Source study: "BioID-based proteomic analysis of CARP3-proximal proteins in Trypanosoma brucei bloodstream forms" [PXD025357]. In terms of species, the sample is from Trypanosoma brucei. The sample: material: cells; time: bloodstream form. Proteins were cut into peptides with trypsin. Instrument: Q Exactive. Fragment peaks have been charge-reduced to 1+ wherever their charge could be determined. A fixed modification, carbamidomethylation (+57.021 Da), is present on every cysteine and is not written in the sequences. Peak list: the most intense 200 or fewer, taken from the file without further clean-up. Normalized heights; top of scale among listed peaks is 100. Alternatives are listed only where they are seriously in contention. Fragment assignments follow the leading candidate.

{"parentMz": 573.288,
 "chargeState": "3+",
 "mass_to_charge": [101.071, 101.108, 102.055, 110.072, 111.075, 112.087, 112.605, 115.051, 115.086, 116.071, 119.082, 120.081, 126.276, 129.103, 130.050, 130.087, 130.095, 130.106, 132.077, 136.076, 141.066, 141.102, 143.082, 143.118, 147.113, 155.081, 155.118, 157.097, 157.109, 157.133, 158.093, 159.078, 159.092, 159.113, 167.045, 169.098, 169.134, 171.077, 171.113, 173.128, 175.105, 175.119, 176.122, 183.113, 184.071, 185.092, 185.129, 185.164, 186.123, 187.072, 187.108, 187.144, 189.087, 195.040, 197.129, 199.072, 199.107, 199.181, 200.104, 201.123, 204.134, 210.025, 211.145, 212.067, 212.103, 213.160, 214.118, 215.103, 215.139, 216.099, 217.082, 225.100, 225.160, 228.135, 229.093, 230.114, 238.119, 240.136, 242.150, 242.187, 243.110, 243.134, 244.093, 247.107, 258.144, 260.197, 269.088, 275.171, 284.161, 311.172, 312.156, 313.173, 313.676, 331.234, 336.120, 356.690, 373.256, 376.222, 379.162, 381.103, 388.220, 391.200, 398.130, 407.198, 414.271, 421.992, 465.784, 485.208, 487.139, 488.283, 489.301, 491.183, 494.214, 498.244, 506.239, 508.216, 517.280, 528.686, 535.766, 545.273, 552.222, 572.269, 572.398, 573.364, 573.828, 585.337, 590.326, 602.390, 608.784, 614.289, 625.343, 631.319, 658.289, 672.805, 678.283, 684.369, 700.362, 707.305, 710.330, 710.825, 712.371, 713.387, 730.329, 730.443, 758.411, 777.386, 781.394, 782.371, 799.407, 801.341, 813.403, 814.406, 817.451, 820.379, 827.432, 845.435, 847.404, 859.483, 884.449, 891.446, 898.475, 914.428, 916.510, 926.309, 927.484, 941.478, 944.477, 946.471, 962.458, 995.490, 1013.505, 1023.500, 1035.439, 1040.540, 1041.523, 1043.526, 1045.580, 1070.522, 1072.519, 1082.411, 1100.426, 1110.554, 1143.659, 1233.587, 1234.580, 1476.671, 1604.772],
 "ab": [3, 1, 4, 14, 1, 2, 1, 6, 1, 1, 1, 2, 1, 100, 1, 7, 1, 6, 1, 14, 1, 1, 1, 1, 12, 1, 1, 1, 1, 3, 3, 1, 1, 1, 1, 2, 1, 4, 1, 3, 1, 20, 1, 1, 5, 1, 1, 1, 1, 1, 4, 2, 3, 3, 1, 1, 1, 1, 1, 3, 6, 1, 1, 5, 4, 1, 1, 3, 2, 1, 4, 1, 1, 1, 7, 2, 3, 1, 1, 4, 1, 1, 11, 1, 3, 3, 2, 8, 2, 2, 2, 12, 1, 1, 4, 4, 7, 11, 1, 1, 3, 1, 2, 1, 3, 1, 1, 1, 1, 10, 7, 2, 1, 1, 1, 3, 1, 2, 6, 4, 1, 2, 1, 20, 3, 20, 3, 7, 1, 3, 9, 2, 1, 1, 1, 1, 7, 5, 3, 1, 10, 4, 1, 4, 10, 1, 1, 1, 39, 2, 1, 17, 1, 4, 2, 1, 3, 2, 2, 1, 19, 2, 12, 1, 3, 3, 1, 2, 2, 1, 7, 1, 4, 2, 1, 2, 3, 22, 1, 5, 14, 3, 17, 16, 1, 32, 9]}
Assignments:
ion	m/z
y7	799.407
y14	1476.671
y10	1070.522
y1	175.119
y8	898.475
y11	1233.587
Imm-H	110.072
Imm-Y	136.076
y5++	313.173
internal GGE	244.093
y4	488.283
y6	712.371
y15	1604.772
y5	625.343
y9	1013.505
y3	373.256
y10++	535.766
Imm-E	102.055
b8	820.379
internal YGD	336.120
b2	242.187
y6++	356.690
y13++	710.330
y1-NH3	158.093
Imm-R-NH3	112.087
y7-H2O	781.394
y11 isotope	1234.580
y5++ isotope	313.676
b3-H2O++	141.102
y9-H2O	995.490
y11-NH3++	608.784
y7-H2O++	391.200
b2-NH3	225.160
y1 isotope	176.122
y14-NH3++	730.329
y13++ isotope	710.825
Imm-K	101.108
y1-H2O	157.109
Imm-H isotope	111.075
Best candidate: IKGGEYGDVSSHDVVR 0.99
Modified residues: none
Molecular formula: C73H116N22O26
Theoretical neutral mass: 1716.8431 Da
Matched intensity: 37%
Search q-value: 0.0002
Measured neutral mass: 1716.842 Da
Order not shown by the fragments: G4-E5